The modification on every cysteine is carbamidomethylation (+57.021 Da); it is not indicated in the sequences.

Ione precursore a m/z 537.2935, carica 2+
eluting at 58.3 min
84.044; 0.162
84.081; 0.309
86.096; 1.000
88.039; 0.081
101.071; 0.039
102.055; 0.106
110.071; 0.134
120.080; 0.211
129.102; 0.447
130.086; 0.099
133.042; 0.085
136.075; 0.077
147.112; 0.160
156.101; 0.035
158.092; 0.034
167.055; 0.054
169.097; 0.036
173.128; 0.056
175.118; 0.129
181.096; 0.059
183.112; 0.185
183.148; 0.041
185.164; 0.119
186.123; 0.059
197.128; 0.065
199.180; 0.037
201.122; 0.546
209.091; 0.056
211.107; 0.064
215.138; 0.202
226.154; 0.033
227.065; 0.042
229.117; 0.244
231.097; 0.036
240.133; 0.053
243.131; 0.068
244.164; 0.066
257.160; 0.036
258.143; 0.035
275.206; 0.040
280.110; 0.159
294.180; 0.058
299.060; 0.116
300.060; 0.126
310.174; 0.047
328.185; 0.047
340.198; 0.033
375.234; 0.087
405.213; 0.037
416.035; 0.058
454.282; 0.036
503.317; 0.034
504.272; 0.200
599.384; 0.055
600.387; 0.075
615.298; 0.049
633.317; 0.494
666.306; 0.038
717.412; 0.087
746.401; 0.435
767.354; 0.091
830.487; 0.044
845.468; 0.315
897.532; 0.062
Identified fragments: 175.12 -> y1; 375.23 -> y3; 504.27 -> y4; 633.32 -> y5; 746.40 -> y6; 845.47 -> y7; 229.12 -> b2; 328.19 -> b3; 158.09 -> y1-NH3; 257.16 -> y2-NH3; 211.11 -> b2-H2O; 310.17 -> b3-H2O; 102.06 -> a1; 201.12 -> a2; 215.14 -> int(IE-CO); 231.10 -> int(ET); 243.13 -> int(IE); 84.04 -> immonium E-H2O; 86.10 -> immonium L/I
Candidate sequences:
#1 EVVIEETVR (almost certain, 99%)
Modified residues: none
Elemental formula: C46H80N12O17
Mass error: -3.7 ppm
Bonds covered: 6 of 8
Precursor neutral mass: 1072.572 Da
Stretches of unproven order: E1-V2, T7-V8

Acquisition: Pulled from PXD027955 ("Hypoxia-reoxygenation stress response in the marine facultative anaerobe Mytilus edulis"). The sample originates from Mytilus edulis. Conditions of this sample: material: digestive gland mitochondria; extract: phosphoprotein enrichment; treatment: hypoxia-reoxygenation (10 min anoxia, 15 min reoxygenation). Proteins were proteolysed with trypsin. The experiment used Q Exactive as its mass spectrometer.